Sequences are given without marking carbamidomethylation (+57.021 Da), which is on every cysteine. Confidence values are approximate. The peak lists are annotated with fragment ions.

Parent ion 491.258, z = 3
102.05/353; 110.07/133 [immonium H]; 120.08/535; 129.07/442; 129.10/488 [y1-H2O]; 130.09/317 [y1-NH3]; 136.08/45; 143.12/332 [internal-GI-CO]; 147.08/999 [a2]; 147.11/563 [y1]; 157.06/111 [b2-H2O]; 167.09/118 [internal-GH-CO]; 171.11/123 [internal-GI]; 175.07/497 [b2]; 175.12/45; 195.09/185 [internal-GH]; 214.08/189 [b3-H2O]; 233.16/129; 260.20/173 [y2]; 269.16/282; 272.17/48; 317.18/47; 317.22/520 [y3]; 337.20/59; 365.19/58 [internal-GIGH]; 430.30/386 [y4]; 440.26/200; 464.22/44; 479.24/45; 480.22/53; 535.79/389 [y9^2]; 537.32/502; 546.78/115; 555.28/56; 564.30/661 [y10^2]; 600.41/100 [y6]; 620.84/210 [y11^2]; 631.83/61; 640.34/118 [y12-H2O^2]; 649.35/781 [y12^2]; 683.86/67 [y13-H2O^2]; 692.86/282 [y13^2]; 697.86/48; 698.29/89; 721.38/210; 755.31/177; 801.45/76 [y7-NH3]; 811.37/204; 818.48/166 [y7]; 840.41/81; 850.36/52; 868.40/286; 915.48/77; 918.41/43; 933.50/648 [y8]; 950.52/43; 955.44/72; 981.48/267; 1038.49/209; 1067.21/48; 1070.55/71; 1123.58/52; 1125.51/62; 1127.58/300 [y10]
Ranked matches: {"SSGIGHDW(diox)GIIGLK": "90%"}
Modifications: dioxidation on W8; Calculated mass: 1470.7467 Da; From protein: aldehyde dehydrogenase (NAD(+)) (SMACR_07270, A0A8S8ZUA3); Residues: 457-470; Neutral mass: 1470.752 Da; Order taken from the database: G9-I10

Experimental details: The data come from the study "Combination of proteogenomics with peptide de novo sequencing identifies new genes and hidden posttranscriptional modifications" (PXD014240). Species of origin: Sordaria macrospora. Recorded for this sample: strain: R19027 (wild type); genotype: wild type; genome: PRJNA391581; material: mycelium; time: 7 days; medium: BMM liquid medium; method: trypsin digestion, pH 8. Digestion: trypsin.